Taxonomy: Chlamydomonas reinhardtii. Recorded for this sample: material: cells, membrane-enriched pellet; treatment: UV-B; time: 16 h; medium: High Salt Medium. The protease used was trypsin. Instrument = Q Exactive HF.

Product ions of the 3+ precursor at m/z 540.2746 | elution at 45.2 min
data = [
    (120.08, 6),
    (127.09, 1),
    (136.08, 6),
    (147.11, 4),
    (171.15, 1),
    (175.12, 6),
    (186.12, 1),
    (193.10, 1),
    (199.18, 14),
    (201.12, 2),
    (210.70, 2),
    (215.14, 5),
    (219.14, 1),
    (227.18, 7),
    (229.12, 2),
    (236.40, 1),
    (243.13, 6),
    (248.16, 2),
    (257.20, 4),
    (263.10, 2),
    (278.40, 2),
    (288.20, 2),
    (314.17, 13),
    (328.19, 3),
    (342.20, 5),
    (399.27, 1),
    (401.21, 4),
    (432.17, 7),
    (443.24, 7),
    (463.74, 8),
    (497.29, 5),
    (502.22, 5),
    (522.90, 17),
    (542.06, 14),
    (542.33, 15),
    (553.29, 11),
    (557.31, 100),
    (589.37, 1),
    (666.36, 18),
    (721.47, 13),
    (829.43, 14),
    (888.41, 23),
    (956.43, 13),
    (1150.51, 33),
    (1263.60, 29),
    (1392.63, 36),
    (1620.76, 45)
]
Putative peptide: LLELFDSEDPRER
Match confidence: very strong, 99%
PTMs: none
Molecular formula: C70H111N19O25
Backbone bonds with an ion: 7 of 12
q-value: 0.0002
Protein's organism: Chlamydomonas reinhardtii
Residues whose order the peaks leave open: S7-D9, P10-E12
Annotated peaks:
120.08	immonium F
175.12	y1
199.18	a2
215.14	internal-LE-CO
227.18	b2
243.13	internal-LE
263.10	internal-FD
443.24	y3-NH3
502.22	y8²⁺
557.31	y4
888.41	y7
1150.51	y9
1263.60	y10
1392.63	y11